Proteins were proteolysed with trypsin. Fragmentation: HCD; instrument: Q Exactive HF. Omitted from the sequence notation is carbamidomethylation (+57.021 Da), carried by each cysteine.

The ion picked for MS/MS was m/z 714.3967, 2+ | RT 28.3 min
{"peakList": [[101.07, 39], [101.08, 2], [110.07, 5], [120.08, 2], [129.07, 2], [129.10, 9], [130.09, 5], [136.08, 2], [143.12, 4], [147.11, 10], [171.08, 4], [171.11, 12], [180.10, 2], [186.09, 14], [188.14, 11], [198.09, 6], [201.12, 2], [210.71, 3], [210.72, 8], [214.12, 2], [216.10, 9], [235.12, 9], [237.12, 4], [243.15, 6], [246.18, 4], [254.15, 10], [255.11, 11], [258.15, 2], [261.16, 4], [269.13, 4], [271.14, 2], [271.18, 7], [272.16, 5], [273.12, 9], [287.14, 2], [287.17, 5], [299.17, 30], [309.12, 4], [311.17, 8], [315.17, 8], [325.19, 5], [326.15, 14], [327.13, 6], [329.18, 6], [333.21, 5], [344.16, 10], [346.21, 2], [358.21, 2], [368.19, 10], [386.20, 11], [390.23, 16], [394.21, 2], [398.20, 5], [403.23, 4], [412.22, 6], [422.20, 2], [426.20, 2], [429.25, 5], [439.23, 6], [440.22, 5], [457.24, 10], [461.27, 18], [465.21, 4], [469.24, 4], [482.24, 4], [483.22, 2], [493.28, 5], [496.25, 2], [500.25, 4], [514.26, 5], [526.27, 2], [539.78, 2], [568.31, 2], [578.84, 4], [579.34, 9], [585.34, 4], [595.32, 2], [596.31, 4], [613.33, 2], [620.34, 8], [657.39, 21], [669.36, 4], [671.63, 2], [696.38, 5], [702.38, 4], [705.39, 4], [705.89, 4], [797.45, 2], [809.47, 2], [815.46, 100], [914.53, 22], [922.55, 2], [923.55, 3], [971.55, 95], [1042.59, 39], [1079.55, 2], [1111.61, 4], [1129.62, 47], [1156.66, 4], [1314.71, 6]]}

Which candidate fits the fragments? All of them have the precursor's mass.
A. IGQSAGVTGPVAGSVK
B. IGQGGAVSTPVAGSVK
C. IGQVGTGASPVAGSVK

IGQSAGVTGPVAGSVK, labeled A. The b and y ions that match come to 18 for A, 10 for B and 12 for C.

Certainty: 99%
Labelled peaks: 101.07 (Imm-Q) | 129.07 (int(AG)) | 129.10 (y1-H2O) | 130.09 (y1-NH3) | 143.12 (a2) | 147.11 (y1) | 171.11 (b2) | 186.09 (int(GQ)) | 198.09 (int(QS-H2O)) | 201.12 (int(VT)) | 216.10 (int(QS)) | 246.18 (y2) | 254.15 (int(GPV)) | 255.11 (int(GQS-H2O)) | 258.15 (int(GVT)) | 269.13 (int(QSA-H2O)) | 271.18 (a3) | 273.12 (int(GQS)) | 287.14 (int(QSA)) | 299.17 (b3) | 315.17 (int(SAGV)) | 325.19 (int(GPVA)) | 329.18 (int(AGVT)) | 333.21 (y3) | 344.16 (int(GQSA)) | 358.21 (a4) | 368.19 (b4-H2O) | 386.20 (b4) | 390.23 (y4) | 412.22 (int(PVAGS)) | 429.25 (a5) | 439.23 (b5-H2O) | 440.22 (b5-NH3) | 457.24 (b5) | 461.27 (y5) | 496.25 (b6-H2O) | 514.26 (b6) | 585.34 (a7) | 595.32 (b7-H2O) | 596.31 (b7-NH3) | 613.33 (b7) | 620.34 (y14-H2O²⁺) | 657.39 (y7) | 705.39 (prec-H2O²⁺) | 705.89 (prec-H2O²⁺ isotope) | 797.45 (y9-H2O) | 815.46 (y9) | 914.53 (y10) | 971.55 (y11) | 1042.59 (y12) | 1111.61 (y13-H2O) | 1129.62 (y13) | 1314.71 (y15)